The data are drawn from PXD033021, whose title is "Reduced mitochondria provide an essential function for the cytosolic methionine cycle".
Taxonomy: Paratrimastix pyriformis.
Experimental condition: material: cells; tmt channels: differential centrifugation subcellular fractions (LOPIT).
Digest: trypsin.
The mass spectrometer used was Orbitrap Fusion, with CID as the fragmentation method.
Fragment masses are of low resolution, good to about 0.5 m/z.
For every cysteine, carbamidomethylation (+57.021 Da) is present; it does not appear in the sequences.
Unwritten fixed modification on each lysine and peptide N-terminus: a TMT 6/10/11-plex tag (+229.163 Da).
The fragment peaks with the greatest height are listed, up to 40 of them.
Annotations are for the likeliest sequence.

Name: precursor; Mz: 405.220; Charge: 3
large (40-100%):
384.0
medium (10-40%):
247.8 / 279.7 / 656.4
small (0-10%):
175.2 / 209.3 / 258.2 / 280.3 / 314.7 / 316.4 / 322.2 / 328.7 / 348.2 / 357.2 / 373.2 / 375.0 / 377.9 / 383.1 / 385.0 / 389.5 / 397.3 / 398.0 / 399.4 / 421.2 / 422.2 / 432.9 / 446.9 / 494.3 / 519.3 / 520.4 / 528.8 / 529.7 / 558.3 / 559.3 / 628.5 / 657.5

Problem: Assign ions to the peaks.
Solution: 421.2 = y3 | 558.3 = y4 | 279.7 = y4++ | 384.0 = y6++ | 519.3 = b3 | 656.4 = b4 | 328.7 = b4++ | 397.3 = b5++ | 399.4 = parent-H2O+++ | 422.2 = y3 M+1 | 559.3 = y4 M+1 | 657.5 = b4 M+1

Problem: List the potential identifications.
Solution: AFAHHVM(ox)R - 0.99

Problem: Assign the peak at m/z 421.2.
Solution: m/z 421.2 is identified as y3, representing the last 3 residues (VMR), charge 1+.

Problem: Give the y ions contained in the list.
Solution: y3, y4 and y6.

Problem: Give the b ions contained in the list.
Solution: b3, b4 and b5.

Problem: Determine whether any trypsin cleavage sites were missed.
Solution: Missed cleavages: none.